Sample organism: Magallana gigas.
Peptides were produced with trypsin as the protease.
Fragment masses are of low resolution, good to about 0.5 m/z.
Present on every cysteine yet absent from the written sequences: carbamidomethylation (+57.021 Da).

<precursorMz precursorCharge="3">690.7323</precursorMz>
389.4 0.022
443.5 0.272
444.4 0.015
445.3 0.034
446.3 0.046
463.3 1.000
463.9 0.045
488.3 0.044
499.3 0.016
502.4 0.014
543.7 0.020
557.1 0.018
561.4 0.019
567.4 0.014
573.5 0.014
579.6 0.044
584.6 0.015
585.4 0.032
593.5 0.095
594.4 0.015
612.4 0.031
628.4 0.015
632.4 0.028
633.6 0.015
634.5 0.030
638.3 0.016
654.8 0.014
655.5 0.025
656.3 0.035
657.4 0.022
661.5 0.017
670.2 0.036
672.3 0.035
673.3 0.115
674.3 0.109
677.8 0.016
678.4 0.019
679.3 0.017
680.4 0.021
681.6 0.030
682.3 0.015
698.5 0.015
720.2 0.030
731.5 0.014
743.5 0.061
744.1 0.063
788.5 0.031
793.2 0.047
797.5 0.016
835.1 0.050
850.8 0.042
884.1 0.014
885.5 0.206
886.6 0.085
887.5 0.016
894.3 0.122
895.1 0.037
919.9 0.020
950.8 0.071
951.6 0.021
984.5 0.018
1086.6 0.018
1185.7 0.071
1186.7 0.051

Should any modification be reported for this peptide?
No.

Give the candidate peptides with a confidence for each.
GLLSDVLPYKVPGVADTVVK
Assignment confidence: 99%

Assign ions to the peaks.
443.5 y9^2, 446.3 y4, 585.4 b6, 593.5 b11^2, 632.4 y6, 633.6 y6+i, 680.4 b7-18, 720.2 b14^2, 743.5 y14^2, 788.5 y8, 793.2 y15^2, 885.5 y9, 886.6 y9+i, 894.3 y17^2, 950.8 y18^2, 1185.7 b11, 1186.7 b11+i